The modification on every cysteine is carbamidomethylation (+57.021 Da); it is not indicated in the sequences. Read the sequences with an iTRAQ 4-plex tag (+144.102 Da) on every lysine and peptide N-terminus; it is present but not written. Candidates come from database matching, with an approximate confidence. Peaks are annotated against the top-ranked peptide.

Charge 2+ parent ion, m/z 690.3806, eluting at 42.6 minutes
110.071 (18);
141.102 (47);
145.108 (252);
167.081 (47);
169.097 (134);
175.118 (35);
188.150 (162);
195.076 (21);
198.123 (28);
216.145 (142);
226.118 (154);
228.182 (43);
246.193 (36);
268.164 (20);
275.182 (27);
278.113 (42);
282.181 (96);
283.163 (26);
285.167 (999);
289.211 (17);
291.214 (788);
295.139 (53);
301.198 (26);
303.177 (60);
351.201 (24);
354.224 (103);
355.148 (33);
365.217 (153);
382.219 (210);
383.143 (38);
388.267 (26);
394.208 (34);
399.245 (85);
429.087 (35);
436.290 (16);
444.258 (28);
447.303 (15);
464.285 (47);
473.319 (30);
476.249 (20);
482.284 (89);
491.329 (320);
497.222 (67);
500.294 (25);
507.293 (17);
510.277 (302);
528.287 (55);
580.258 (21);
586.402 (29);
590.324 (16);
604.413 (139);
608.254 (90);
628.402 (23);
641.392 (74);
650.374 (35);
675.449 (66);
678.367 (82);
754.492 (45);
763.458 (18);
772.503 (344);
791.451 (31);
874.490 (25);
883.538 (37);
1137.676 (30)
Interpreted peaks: 291.214 -> y1 +K | 491.329 -> y3 +TV | 604.413 -> y4 +L | 675.449 -> y5 +A | 772.503 -> y6 +P | 216.145 -> b1 +A | 383.143 -> b2 +S(ph) | 608.254 -> b4 +PQ | 473.319 -> y3-H2O | 586.402 -> y4-H2O | 754.492 -> y6-H2O | 883.538 -> y7-NH3 | 285.167 -> b2-H3PO4 | 382.219 -> b3-H3PO4 | 510.277 -> b4-H3PO4 | 678.367 -> b6-H3PO4 | 791.451 -> b7-H3PO4 | 188.150 -> a1 | 355.148 -> a2 | 580.258 -> a4 | 641.392 -> prec-H3PO4(2+) | 141.102 -> int. PA-CO | 169.097 -> int. PA | 198.123 -> int. PQ-CO | 226.118 -> int. PQ | 282.181 -> int. PAL | 394.208 -> int. PQPA | 507.293 -> int. PQPAL | 145.108 -> cleaved tag
Interpretation: AS(ph)PQPALTVK - secure
Modifications: phosphorylation on S2
Monoisotopic mass: 1378.7465 Da
Precursor mass error: +0.1 ppm
Intensity explained: 77%
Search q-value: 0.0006
Organism: Homo sapiens
Precursor neutral mass: 1378.747 Da

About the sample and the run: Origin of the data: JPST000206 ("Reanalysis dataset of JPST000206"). Organism(s): Homo sapiens. Recorded for this sample: strain: HCT116; material: cells; extract: IMAC phosphopeptide enrichment; itraq mix: metastatic clone (116, 117) and non-metastatic parent clone (114, 115). Digest: trypsin. Data were collected on LTQ Orbitrap Velos.